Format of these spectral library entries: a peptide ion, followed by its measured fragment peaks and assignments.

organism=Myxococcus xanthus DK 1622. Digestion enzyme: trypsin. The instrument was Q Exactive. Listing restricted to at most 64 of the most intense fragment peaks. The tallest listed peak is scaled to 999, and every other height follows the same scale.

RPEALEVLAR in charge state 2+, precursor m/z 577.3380
84.05 75 immonium E-H2O
84.08 224
86.10 680 immonium L/I
98.06 44
101.07 79
102.06 89 immonium E
104.05 23
110.07 148
112.09 252 immonium R-NH3
115.09 84
116.07 53
120.08 264
129.10 326
130.09 50
136.08 280
140.08 44
141.10 45
143.12 36
147.11 75
157.10 24
157.11 357 y1-H2O
157.13 44 internal AL-CO
158.09 148 y1-NH3
159.09 54
169.10 64
169.13 36
175.12 865 y1
185.13 55 internal AL
186.12 58
187.07 55
201.12 74
227.10 46 internal PE
229.13 154 y2-NH3
233.16 85
235.15 38
244.17 51
246.16 48 y2
254.16 128 b2
261.16 22
280.17 54
342.21 68 y3-NH3
383.20 91 b3
458.31 156 y4
499.29 86 y9^2+
547.81 293
567.33 37 b5
568.33 319 parent-H2O^2+
568.83 999 parent-NH3^2+
627.40 23
668.37 22 a6
679.35 41 b6-NH3
694.35 38
696.37 205 b6
771.47 144 y7
795.43 215 b7
875.44 41
880.52 40 a8
893.46 78
900.53 82 y8
908.52 108 b8
951.56 97 a9
979.55 171 b9
997.57 377 y9
1094.62 100
Match confidence: confident, 99%

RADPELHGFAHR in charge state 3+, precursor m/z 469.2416
102.06 55 immonium E
110.07 999 immonium H
112.09 45 immonium R-NH3
115.09 20
120.08 29 immonium F
129.10 123
130.09 29
131.08 29
136.08 27
144.07 21
147.11 43
157.10 19
157.11 34 y1-H2O
158.09 41 y1-NH3
166.06 24
169.13 28
175.09 39
175.12 341 y1
195.09 35 internal HG
197.13 19
199.11 37 internal PE-CO
223.16 38 internal LH-CO
227.10 78 internal PE
227.16 21
234.12 23
245.17 19
251.15 54 internal LH
252.15 28
271.19 65
288.20 21
295.15 33 y2-NH3
312.18 32 y2
326.15 42 b3-NH3
343.17 605 b3
353.68 19
362.69 278 y6^2+
383.22 79 y3
391.19 28
396.21 24
401.71 42
410.21 59 b7^2+
413.19 27 internal HGFA
419.23 65 y7^2+
438.72 53 b8^2+
439.76 40
440.21 36
449.25 19
477.24 20 internal PELH
512.25 25 b9^2+
530.28 110 y4
532.28 116 y9^2+
541.27 81 a5
552.25 28
567.25 20
569.27 356 b5
587.30 605 y5
651.31 18
654.36 127 a6
665.33 20 b6-NH3
682.35 264 b6
724.36 146 y6
727.28 20
773.37 21
837.44 30
Match confidence: confident, 99%

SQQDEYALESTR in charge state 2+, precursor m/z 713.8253
101.07 396 immonium Q
105.07 898
110.07 64
129.10 203
136.08 165 immonium Y
145.06 79
147.11 38
157.11 26 y1-H2O
162.09 27
164.03 73
175.12 297 y1
181.06 350
183.15 121
188.10 81 a2
198.09 114 b2-H2O
199.07 241 b2-NH3
201.09 29
201.12 289
216.10 999 b2
227.07 37 internal DE-H2O
229.12 120
233.12 63
240.10 36
244.09 120 internal QD
244.17 193
245.08 68 internal DE
273.12 38
276.17 146 y2
309.12 29
327.13 126 b3-NH3
344.16 162 b3
355.13 108 internal QDE-H2O
356.11 75
363.20 468 y3
373.14 99 internal QDE
442.16 72 b4-NH3
452.22 101
459.18 33 b4
474.23 27 y4-H2O
484.16 29
492.24 351 y4
519.17 90
551.30 65
570.22 38 b5-H2O
590.21 84
597.28 190 y10-H2O^2+
600.34 30
605.32 476 y5
658.35 30 y6-H2O
661.31 66 y11-H2O^2+
676.36 750 y6
678.33 32
801.86 93
839.43 610 y7
858.46 33
915.48 106
925.46 34
950.45 67
968.47 437 y8
1065.49 29 y9-H2O
1083.50 854 y9
1193.54 142 y10-H2O
1194.53 262 y10-NH3
1211.55 729 y10
Match confidence: confident, 99%